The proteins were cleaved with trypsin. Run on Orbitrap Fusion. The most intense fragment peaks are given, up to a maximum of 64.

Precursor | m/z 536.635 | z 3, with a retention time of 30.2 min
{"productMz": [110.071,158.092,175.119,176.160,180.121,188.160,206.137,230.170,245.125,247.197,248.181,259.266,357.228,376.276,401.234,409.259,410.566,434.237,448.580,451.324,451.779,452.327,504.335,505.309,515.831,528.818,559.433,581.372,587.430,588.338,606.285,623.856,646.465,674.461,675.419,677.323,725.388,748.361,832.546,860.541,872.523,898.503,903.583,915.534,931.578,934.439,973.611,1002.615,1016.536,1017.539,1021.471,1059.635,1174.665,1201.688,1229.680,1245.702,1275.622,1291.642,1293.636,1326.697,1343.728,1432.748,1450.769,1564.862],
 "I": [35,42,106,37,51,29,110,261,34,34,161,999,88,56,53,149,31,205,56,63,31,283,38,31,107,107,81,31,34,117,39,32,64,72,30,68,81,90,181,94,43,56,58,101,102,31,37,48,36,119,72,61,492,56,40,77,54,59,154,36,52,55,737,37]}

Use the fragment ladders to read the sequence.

The uncharged mass of the precursor at m/z 536.635 (3+) is 1606.883 Da.

y ions read from the C-terminal end; the starting point is water plus a proton (19.018):
y1 175.119: +156.101 = R
y? 434.237: +259.118 = perhaps C(+57.02) + V, or M + Q (order unknown)
y? 606.285: +172.048 = perhaps D + G (order unknown)
y? 677.323: +71.038 = A
y? 748.361: +71.038 = A
y? 934.439: +186.078 = W
y? 1021.471: +87.032 = S
MH+ - last y ion: 586.42 = K(+229.16) with the terminal +229.16

The b ions, taken from the N-terminus, build up from a proton (1.007):
b1 587.430: +586.423 = K(+229.16) with the terminal +229.16
b2 674.461: +87.031 = S
b3 860.541: +186.080 = W
b4 931.578: +71.037 = A
b5 1002.615: +71.037 = A
b6 1059.635: +57.020 = G
b7 1174.665: +115.030 = D
b8 1245.702: +71.037 = A
Last b ion to MH+ minus water: 344.18 = a gap of unknown composition

Across the two ladders, b 1245.702 to the complement of y 175.119: 188.08 = perhaps G + M, or S + T (order unknown)

So far the sequence reads (tmt)-K(tmt)SWAAGDA[188.08 Da]R, with masses in place of the unread parts.

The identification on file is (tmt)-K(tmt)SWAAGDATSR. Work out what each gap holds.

TS weighs 188.080, for the gap of 188.08.
Peptide mass: 1606.883 Da (calculated).

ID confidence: secure, 99%
Matched peaks: 158.092 (y1-NH3), 175.119 (y1), 230.170 (whole tag), 245.125 (y2-NH3), 434.237 (y4), 559.433 (a1), 587.430 (b1), 606.285 (y6), 646.465 (a2), 674.461 (b2), 677.323 (y7), 748.361 (y8), 832.546 (a3), 860.541 (b3), 903.583 (a4), 931.578 (b4), 934.439 (y9), 1002.615 (b5), 1021.471 (y10), 1059.635 (b6), 1174.665 (b7), 1245.702 (b8)